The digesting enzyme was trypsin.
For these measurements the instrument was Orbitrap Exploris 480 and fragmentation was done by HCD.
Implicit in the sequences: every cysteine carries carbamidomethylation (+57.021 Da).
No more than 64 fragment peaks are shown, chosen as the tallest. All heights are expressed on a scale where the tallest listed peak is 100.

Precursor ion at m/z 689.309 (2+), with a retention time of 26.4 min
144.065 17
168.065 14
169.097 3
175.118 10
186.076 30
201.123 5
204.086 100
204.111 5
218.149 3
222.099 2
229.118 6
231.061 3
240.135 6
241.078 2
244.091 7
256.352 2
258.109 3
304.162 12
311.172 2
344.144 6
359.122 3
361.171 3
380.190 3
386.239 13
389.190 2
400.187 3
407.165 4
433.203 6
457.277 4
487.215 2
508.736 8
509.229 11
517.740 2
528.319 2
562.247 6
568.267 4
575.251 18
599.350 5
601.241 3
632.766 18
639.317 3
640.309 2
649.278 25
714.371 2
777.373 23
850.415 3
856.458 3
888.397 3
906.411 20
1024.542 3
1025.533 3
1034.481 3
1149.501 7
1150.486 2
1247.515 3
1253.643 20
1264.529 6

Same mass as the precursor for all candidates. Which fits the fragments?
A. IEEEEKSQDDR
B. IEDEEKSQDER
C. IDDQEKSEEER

C fits best. Count of matched b and y ions: 3 for A, 4 for B and 17 for C.

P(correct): 0.99
Fragment assignments: 175.118: y1, 304.162: y2, 433.203: y3, 562.247: y4, 649.278: y5, 777.373: y6, 389.190: y6++, 906.411: y7, 1034.481: y8, 517.740: y8++, 1149.501: y9, 575.251: y9++, 1264.529: y10, 632.766: y10++, 229.118: b2, 344.144: b3, 601.241: b5, 888.397: y7-H2O, 508.736: y8-H2O++, 509.229: y8-NH3++, 201.123: a2, 231.061: internal DD, 244.091: internal DQ, 258.109: internal QE, 359.122: internal DDQ